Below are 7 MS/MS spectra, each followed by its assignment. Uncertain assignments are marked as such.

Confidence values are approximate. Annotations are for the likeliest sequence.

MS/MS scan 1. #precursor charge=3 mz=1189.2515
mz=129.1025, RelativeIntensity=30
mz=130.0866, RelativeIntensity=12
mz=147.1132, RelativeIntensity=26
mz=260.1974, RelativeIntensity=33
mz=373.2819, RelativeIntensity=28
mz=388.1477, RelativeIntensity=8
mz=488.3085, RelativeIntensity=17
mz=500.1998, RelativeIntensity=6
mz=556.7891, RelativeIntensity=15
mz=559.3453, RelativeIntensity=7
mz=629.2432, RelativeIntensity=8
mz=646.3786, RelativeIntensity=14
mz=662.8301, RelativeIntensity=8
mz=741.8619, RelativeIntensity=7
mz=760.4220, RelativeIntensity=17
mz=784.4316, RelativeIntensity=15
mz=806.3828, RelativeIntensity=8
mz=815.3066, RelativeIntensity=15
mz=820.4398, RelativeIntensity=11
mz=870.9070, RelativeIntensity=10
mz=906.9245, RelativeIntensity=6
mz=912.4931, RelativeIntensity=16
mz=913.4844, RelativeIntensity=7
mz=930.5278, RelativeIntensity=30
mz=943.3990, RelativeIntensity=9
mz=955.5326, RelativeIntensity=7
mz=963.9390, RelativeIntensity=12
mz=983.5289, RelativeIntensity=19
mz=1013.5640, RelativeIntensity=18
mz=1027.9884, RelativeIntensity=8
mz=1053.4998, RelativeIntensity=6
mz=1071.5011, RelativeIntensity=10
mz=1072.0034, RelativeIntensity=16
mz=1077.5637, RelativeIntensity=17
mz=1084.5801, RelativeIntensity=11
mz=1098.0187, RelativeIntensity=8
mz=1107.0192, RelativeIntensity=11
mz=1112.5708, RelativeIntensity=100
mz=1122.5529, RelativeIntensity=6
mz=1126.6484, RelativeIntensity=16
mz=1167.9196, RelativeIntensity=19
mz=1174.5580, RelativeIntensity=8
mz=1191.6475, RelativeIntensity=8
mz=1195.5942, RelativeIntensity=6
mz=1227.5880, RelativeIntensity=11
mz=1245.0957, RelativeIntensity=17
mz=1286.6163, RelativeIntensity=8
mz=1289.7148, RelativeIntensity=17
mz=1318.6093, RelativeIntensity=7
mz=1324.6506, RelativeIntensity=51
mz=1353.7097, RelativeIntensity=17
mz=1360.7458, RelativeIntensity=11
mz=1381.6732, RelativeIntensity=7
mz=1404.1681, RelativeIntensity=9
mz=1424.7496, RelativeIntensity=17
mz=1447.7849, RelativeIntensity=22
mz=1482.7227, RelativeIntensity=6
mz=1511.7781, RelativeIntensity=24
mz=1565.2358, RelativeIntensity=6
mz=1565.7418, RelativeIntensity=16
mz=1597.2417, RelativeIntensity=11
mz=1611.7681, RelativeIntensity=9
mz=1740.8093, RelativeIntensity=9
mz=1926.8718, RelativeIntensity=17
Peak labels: y1 at 147.11; y2 at 260.20; y3 at 373.28; y4 at 488.31; y5 at 559.35; y6 at 646.38; y7 at 760.42; y9 at 930.53; y10 at 1077.56; y12 at 1353.71; y13 at 1424.75; y14 at 1511.78; y15^2 at 820.44; y23^2 at 1227.59; b6 at 784.43; b7 at 912.49; b8 at 983.53; b9 at 1112.57; b9^2 at 556.79; b11 at 1324.65; b11^2 at 662.83; b12 at 1381.67; b13 at 1482.72; b13^2 at 741.86; b14 at 1611.77; b14^2 at 806.38; b15 at 1740.81; b15^2 at 870.91; b17 at 1926.87; b17^2 at 963.94; b18^2 at 1027.99; b19^2 at 1071.50; b20^2 at 1107.02; b22^2 at 1245.10; b23^2 at 1318.61; b29^2 at 1597.24; y1-H2O at 129.10; y1-NH3 at 130.09; y10-CH4SO at 1013.56; y11-CH4SO at 1126.65; y12-CH4SO at 1289.71; y13-CH4SO at 1360.75; y14-CH4SO at 1447.78; y23-CH4SO^2 at 1195.59; b20-H2O^2 at 1098.02; a8 at 955.53; a9 at 1084.58; precursor-CH4SO^3 at 1167.92; int. NSAD at 388.15; int. PDGTE at 500.20; int. PDGTEE at 629.24; b19^2 13C at 1072.00
Interpretation: LKQREEQAEPDGTEEADKSAYLM(ox)GLNSADLLK - almost certain
Order taken from the database: L1-E6, P10-D11, A16-D17, Y21-L22, G24-L25

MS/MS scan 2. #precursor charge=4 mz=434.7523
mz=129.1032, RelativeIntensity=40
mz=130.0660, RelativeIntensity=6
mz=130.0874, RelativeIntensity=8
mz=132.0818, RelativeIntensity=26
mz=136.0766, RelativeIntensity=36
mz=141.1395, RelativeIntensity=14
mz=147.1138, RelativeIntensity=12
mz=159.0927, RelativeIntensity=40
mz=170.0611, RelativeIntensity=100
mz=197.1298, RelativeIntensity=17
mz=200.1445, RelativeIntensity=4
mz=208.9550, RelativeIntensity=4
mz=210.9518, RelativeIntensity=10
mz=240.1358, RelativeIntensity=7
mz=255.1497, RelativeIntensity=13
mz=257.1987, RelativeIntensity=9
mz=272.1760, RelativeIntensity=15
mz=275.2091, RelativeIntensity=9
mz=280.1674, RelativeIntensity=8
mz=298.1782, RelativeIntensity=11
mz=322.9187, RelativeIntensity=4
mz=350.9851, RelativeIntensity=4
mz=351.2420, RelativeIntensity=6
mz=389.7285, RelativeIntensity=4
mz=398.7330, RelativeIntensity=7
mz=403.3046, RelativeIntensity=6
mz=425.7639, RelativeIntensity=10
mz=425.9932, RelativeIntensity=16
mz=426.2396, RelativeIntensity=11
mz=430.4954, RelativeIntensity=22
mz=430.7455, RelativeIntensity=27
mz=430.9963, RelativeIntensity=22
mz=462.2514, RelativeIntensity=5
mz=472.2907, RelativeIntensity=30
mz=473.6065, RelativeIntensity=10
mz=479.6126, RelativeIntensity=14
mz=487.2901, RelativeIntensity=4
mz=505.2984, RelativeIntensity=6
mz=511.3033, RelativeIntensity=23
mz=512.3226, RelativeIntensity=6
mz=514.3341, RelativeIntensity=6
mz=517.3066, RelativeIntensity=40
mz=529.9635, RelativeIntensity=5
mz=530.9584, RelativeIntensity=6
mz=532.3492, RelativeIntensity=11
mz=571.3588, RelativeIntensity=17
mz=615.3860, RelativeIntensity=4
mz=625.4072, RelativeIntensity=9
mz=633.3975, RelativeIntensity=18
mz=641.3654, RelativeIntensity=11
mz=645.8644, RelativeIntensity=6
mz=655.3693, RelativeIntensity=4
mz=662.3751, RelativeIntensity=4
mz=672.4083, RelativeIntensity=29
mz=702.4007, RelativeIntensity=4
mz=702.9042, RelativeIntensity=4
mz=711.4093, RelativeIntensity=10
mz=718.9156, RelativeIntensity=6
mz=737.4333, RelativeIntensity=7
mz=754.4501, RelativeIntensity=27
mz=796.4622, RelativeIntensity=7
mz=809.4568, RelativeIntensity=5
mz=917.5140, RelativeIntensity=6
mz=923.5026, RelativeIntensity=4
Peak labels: y1 at 147.11; y2 at 275.21; y3 at 403.30; y4 at 532.35; y5 at 633.40; y6 at 796.46; y6^2 at 398.73; y10^2 at 662.38; y11^2 at 718.92; y11^3 at 479.61; y12^3 at 517.31; y1-H2O at 129.10; y1-NH3 at 130.09; y2-H2O at 257.20; y4-H2O at 514.33; y5-H2O at 615.39; y6-H2O^2 at 389.73; b7-NH3 at 923.50; b7-NH3^2 at 462.25; a2 at 272.18; precursor-NH3^4 at 430.50; int. TEKK at 487.29; int. LRLE at 512.32; Imm-Y at 136.08; Imm-W at 159.09; precursor-NH3^4 13C at 430.75; precursor-NH3^4 13C2 at 431.00
Interpretation: WLLRLEEYTEKKK - almost certain
Order taken from the database: R4-E7

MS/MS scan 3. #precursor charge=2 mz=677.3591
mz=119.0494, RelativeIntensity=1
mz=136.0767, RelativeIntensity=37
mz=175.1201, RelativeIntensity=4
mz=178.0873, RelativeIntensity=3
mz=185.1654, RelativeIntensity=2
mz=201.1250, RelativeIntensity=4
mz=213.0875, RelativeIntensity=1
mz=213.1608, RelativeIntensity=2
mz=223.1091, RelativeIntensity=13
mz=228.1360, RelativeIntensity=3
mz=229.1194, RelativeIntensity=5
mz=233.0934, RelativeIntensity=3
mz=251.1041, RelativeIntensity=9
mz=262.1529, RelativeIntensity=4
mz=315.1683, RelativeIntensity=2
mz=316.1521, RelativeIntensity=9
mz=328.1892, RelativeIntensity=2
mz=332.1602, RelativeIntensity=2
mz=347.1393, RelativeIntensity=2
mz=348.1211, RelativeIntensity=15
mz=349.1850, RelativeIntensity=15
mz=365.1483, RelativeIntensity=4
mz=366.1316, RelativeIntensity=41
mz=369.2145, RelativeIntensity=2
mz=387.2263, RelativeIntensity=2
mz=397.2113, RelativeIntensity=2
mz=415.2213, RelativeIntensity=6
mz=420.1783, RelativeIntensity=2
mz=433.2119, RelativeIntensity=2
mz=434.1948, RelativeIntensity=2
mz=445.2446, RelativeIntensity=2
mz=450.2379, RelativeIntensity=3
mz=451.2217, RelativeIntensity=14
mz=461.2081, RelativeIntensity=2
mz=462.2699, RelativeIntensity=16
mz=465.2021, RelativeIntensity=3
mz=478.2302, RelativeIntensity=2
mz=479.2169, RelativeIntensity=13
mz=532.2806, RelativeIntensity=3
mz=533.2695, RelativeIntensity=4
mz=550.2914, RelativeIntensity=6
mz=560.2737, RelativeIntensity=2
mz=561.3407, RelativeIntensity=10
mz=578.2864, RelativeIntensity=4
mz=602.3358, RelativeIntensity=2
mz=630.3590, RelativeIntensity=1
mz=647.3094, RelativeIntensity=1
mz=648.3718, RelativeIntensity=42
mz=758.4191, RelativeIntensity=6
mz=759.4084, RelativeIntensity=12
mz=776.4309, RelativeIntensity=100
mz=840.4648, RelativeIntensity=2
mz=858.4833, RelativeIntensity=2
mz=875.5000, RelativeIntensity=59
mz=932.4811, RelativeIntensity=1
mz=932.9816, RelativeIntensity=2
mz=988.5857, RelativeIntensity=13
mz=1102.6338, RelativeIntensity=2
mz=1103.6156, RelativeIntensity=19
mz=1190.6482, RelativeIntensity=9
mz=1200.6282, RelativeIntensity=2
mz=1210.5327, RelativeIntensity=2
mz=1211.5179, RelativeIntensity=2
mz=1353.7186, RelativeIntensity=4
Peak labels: y1 at 175.12; y2 at 262.15; y3 at 349.19; y4 at 462.27; y5 at 561.34; y6 at 648.37; y7 at 776.43; y8 at 875.50; y9 at 988.59; y10 at 1103.62; y11 at 1190.65; b2 at 251.10; b3 at 366.13; b4 at 479.22; b5 at 578.29; y3-NH3 at 332.16; y4-NH3 at 445.24; y6-H2O at 630.36; y7-H2O at 758.42; y7-NH3 at 759.41; b2-H2O at 233.09; b3-H2O at 348.12; b4-H2O at 461.21; b5-H2O at 560.27; a2 at 223.11; a4 at 451.22; a5 at 550.29; precursor at 1353.72; int. LV-CO at 185.17; int. LS at 201.13; int. LV at 213.16; int. VQ at 228.14; int. N(deam)L at 229.12; int. VQS at 315.17; int. SN(deam)L at 316.15; int. N(deam)LV at 328.19; int. SVLS at 387.23; int. SN(deam)LV at 415.22; Imm-Y at 136.08
Interpretation: YSN(deam)LVQSVLSSR - almost certain
Order taken from the database: none

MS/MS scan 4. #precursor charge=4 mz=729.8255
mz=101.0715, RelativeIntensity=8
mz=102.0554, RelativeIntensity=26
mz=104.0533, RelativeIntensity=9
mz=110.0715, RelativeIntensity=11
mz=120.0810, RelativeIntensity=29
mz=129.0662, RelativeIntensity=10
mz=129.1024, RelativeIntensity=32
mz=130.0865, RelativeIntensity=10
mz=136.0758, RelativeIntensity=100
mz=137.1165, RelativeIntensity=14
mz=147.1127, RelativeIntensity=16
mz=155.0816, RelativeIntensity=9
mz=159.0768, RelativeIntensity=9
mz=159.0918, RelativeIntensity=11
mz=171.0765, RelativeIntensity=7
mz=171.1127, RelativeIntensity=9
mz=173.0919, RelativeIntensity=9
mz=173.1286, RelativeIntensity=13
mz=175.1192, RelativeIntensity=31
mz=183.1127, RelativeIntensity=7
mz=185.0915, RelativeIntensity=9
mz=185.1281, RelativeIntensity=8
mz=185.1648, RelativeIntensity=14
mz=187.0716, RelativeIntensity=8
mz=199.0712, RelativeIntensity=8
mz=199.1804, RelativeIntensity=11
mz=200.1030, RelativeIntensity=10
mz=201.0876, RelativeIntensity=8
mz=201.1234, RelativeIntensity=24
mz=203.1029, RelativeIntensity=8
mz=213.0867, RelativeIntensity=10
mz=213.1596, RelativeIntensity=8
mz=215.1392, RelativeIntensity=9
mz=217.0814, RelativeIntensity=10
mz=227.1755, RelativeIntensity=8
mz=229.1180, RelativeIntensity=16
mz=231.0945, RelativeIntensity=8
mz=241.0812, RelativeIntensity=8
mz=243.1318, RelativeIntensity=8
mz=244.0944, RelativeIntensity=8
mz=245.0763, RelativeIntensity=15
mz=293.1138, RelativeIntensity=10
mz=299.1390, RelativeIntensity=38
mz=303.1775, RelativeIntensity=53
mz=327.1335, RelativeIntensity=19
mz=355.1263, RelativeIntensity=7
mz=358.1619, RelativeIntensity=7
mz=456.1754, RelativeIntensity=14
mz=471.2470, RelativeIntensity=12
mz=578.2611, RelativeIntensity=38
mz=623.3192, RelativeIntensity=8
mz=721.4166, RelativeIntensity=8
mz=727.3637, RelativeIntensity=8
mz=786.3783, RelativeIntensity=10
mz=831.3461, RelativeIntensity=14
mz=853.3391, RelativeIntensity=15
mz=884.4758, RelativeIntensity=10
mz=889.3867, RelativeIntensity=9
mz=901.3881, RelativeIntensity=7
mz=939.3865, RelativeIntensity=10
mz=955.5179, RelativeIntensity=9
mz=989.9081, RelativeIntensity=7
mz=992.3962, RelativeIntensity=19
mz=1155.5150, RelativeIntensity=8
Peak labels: y1 at 175.12; y2 at 303.18; y9 at 1155.52; y9^2 at 578.26; y13^2 at 831.35; y15^2 at 939.39; y16^2 at 989.91; b2 at 327.13; b3 at 456.18; a2 at 299.14; int. GAA at 200.10; Imm-Q at 101.07; Imm-E at 102.06; Imm-H at 110.07; Imm-Y at 136.08
Interpretation: YYEVLGAAATTDYNNN(deam)HEGREEDQR - about even; else YYEVLGAAATTDYN(deam)NNHEGREEDQR - less likely; else YYEVLGAAATTDYNN(deam)NHEGREEDQR - less likely
The doubt is over which residue is modified.

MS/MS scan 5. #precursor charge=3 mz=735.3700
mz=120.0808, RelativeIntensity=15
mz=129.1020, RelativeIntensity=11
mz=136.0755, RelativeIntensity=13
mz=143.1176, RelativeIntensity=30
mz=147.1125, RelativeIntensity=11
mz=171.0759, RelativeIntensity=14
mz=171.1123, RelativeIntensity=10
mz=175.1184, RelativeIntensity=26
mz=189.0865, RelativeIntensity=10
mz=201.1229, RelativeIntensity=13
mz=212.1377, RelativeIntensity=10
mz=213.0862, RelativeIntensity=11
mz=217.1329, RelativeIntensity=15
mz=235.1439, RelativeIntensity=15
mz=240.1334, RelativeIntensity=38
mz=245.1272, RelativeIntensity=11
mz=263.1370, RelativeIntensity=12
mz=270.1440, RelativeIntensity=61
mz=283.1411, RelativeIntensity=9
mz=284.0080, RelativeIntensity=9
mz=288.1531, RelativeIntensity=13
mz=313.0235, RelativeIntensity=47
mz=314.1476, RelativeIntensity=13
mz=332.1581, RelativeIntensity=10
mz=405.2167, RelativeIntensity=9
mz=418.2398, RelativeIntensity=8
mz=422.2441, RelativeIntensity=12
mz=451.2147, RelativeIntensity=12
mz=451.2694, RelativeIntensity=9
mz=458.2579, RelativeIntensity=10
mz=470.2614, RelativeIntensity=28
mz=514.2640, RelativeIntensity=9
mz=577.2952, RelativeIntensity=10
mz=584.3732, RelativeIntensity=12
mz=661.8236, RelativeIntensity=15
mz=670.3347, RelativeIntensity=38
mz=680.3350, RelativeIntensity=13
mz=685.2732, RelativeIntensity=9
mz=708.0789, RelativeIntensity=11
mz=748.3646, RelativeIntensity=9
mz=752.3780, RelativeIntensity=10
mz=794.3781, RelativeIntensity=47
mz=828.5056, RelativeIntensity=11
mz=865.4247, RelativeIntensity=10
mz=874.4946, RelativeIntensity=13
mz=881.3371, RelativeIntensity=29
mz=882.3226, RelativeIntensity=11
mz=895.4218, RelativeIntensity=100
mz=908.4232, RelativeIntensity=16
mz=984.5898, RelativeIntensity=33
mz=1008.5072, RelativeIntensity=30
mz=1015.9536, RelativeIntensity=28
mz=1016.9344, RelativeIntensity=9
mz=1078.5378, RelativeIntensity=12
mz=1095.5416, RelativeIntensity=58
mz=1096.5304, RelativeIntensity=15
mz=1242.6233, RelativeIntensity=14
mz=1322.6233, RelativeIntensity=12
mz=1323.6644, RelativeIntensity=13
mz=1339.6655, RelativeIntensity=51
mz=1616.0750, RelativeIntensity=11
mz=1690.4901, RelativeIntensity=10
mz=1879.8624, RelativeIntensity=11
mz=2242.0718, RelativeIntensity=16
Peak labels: y1 at 175.12; y3 at 451.27; y5 at 680.34; y6 at 794.38; y7 at 895.42; y8 at 1008.51; y9 at 1095.54; y10 at 1242.62; y11 at 1339.67; y11^2 at 670.33; b2 at 189.09; b3 at 288.15; b4 at 451.21; b8 at 865.42; y5-NH3^2 at 332.16; y11-NH3 at 1322.62; y11-NH3^2 at 661.82; b2-H2O at 171.08; b3-H2O at 270.14; int. TV at 201.12; int. PF-CO at 217.13; int. VY-CO at 235.14; int. PF at 245.13; int. VY at 263.14; Imm-F at 120.08; Imm-Y at 136.08
Interpretation: STVYVSN(deam)LPFSLTNNDLYR - about even; else STVYVSNLPFSLTNNDLYR with an M+1 precursor - about even
Deamidation and a 13C precursor both add about 1 Da.

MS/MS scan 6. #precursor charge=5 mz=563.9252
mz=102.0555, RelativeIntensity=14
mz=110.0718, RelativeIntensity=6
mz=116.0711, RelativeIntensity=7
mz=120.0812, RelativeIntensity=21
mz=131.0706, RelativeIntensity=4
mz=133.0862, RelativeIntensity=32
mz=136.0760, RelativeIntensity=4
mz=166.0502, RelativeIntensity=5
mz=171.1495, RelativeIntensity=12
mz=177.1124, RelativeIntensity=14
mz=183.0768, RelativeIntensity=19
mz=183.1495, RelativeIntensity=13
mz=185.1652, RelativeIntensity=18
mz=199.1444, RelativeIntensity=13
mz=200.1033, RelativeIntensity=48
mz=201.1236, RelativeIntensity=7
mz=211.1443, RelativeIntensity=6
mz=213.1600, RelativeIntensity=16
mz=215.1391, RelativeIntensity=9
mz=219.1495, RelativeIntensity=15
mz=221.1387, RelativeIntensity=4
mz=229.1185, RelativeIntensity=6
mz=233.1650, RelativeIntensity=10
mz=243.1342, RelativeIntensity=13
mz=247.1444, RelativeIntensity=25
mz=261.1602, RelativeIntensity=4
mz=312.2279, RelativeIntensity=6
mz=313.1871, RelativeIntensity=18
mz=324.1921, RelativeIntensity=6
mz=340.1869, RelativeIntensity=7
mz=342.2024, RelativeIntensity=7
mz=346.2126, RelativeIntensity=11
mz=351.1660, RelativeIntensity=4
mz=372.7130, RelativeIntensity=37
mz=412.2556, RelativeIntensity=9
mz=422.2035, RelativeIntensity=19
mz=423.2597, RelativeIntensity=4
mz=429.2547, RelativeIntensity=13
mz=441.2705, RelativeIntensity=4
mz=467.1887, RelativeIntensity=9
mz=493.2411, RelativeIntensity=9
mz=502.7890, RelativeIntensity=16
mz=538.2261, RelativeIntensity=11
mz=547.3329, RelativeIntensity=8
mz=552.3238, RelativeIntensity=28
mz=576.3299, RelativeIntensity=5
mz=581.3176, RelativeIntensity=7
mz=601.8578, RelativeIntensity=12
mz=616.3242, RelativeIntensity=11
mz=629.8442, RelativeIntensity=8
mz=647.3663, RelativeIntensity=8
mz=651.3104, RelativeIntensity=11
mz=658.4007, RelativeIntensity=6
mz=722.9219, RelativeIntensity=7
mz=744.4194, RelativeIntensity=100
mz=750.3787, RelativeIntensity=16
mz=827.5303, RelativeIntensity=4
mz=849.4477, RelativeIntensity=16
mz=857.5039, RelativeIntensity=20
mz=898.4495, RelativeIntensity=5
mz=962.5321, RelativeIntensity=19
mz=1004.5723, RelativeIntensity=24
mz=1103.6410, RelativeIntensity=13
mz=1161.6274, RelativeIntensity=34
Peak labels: y4 at 576.33; y5 at 647.37; y6 at 744.42; y6^2 at 372.71; y7 at 857.50; y7^2 at 429.25; y8 at 1004.57; y8^2 at 502.79; y9 at 1103.64; y9^2 at 552.32; y10^2 at 601.86; y11^2 at 658.40; y12^2 at 722.92; b2 at 200.10; b3 at 313.19; b4 at 412.26; b11 at 1161.63; b11^2 at 581.32; b12^2 at 629.84; b2-NH3 at 183.08; int. VV-CO at 171.15; int. PI-CO at 183.15; int. LV-CO at 185.17; int. VV at 199.14; int. PI at 211.14; int. LV at 213.16; int. IE-CO at 215.14; int. VF-CO at 219.15; int. FL-CO at 233.17; int. IE at 243.13; int. VF at 247.14; int. FL at 261.16; int. LVV at 312.23; int. ELV-H2O at 324.19; int. PIE at 340.19; int. ELV at 342.20; int. VVF at 346.21; int. ELVV at 441.27; int. HDVD at 467.19; Imm-E at 102.06; Imm-H at 110.07; Imm-F at 120.08
Interpretation: AQLVVIAHDVDPIELVVFLPALC(cam)RK - almost certain
Order taken from the database: A1-Q2, V5-D11, L22-K25

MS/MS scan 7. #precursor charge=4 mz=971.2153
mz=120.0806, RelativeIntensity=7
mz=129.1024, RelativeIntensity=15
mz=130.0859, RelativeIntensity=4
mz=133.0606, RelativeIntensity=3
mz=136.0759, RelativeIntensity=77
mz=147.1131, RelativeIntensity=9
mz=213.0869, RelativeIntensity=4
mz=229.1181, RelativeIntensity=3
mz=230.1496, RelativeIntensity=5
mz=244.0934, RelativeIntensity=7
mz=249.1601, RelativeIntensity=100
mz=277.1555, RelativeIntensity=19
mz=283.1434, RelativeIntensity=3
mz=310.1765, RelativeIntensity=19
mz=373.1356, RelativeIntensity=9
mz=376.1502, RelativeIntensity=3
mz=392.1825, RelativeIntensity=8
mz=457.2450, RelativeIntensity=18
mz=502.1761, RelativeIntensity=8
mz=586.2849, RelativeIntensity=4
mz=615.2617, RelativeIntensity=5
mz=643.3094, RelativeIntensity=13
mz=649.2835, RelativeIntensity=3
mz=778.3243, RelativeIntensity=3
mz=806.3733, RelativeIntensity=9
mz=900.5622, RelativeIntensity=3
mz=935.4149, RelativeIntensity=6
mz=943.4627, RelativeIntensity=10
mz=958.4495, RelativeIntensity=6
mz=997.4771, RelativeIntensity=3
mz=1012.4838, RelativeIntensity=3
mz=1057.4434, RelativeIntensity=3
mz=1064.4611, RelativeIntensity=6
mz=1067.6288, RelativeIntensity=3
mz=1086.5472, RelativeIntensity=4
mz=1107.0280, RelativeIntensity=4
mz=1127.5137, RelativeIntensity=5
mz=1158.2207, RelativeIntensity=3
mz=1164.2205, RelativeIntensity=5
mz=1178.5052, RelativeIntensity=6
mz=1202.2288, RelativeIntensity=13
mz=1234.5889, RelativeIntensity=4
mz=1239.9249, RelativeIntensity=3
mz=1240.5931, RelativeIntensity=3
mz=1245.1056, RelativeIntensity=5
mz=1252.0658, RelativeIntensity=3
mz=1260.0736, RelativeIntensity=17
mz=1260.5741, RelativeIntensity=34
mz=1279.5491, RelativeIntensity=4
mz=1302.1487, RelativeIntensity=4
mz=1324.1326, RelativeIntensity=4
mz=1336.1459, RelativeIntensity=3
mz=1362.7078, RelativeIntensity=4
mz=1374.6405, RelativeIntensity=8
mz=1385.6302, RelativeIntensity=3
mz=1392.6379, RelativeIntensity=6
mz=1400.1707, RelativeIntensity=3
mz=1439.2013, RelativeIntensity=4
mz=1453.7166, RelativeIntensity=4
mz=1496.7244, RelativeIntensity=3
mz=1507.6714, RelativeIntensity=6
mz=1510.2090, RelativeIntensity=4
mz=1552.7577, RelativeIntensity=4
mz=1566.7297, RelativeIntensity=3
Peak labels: y1 at 147.11; y2 at 310.18; y3 at 457.25; y4 at 586.28; y5 at 643.31; y6 at 806.37; y7 at 935.41; y8 at 1064.46; y20^2 at 1260.57; y23^2 at 1439.20; y25^2 at 1552.76; y28^3 at 1164.22; b2 at 277.16; b3 at 392.18; b5 at 649.28; b6 at 778.32; b10 at 1234.59; y1-H2O at 129.10; y1-NH3 at 130.09; y20-NH3^2 at 1252.07; a2 at 249.16; int. ID at 229.12; int. KT at 230.15; int. DQ at 244.09; int. DQE at 373.14; int. DQEE at 502.18; Imm-F at 120.08; Imm-Y at 136.08
Interpretation: YIDQEELNKTKPIWTRN(deam)TEDITQEEYGEFYK - about even; else YIDQEELNKTKPIWTRNTEDITQ(deam)EEYGEFYK - less likely; else YIDQEELN(deam)KTKPIWTRNTEDITQEEYGEFYK - less likely
The doubt is over which residue is modified.

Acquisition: The specimen is from Homo sapiens. Enzyme: trypsin. Fragmentation mode: HCD.